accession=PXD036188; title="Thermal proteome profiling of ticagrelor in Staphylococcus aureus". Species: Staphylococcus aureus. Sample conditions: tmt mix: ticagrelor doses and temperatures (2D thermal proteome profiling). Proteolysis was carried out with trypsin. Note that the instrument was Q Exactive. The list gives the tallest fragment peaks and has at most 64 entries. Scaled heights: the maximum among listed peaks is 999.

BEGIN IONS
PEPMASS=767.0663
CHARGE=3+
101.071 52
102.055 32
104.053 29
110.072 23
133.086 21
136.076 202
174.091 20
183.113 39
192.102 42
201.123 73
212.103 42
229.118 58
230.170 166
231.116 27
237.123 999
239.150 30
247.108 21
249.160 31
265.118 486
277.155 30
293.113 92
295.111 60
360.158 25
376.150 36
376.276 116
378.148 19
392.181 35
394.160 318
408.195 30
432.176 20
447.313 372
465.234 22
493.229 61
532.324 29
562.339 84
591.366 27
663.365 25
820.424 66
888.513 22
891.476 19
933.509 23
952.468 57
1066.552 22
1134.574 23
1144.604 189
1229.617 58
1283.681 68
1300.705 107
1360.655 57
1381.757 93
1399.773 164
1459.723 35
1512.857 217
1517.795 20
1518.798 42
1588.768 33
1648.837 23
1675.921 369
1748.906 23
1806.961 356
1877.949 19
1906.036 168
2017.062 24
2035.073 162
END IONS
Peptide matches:
1) TYEVMYIVRPNIEEDAK[TMT6plex] | 99%
Calculated mass: 2298.1769 Da
Mass error: +0.1 ppm
From protein: Small ribosomal subunit protein bS6 (rpsF, P66595)
Residues: 3-19
Measured neutral mass: 2298.177 Da
Peak identities: imm. E 102.055, imm. M 104.053, imm. Y 136.076, internal EV-CO 201.123, internal PN 212.103, internal EV 229.118, intact tag 230.170, internal VM 231.116, a2 237.123, b2-H2O 247.108, internal YI-CO 249.160, b2 265.118, internal YI 277.155, internal YE 293.113, internal MY 295.111, internal EVM 360.158, b3-H2O 376.150, y1 376.276, internal YEV 392.181, b3 394.160, internal MYI 408.195, y2 447.313, a4 465.234, b4 493.229, internal YIVR 532.324, y3 562.339, y5 820.424, y6 933.509, y8 1144.604, y9-NH3 1283.681, y9 1300.705, y10-H2O 1381.757, y10 1399.773, y11 1512.857, y12 1675.921, y13 1806.961, y14 1906.036, y15-H2O 2017.062, y15 2035.073